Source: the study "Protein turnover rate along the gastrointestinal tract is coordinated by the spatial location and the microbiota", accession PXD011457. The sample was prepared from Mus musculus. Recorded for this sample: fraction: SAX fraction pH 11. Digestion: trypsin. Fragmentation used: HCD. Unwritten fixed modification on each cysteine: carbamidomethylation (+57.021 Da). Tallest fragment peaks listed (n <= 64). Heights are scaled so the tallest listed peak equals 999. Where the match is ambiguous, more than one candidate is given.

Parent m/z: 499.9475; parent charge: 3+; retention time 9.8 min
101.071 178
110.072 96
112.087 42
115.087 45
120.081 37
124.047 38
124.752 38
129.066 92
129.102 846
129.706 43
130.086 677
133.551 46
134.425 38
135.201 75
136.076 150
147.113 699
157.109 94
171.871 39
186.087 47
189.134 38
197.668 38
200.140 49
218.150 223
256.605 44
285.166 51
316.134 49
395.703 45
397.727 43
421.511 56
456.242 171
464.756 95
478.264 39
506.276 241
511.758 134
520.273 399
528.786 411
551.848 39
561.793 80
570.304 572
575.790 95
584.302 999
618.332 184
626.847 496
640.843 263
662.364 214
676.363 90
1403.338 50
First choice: RQVGREQGQQLAK
Confidence: very strong
Modified residues: none
Calculated monoisotopic mass: 1496.8172 Da
Mass error: +2.3 ppm
Matched intensity: 61%
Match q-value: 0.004
Protein match: Ras-related protein Rab-15 (Rab15, Q8K386)
Peak assignments:
101.071 178 immonium Q
110.072 96 none
112.087 42 immonium R-17
115.087 45 none
120.081 37 none
124.047 38 none
124.752 38 none
129.066 92 none
129.102 846 y1-18
129.706 43 none
130.086 677 y1-17
133.551 46 none
134.425 38 none
135.201 75 none
136.076 150 none
147.113 699 y1
157.109 94 none
171.871 39 none
186.087 47 internal QG
189.134 38 none
197.668 38 none
200.140 49 y2-18
218.150 223 y2
256.605 44 none
285.166 51 b2
316.134 49 none
395.703 45 none
397.727 43 none
421.511 56 none
456.242 171 b8(2+)
464.756 95 none
478.264 39 none
506.276 241 none
511.758 134 b9-17(2+)
520.273 399 b9(2+)
528.786 411 none
551.848 39 none
561.793 80 none
570.304 572 none
575.790 95 b10-17(2+)
584.302 999 b10(2+)
618.332 184 none
626.847 496 none
640.843 263 b11(2+)
662.364 214 y12-18(2+)
676.363 90 b12(2+)
1403.338 50 none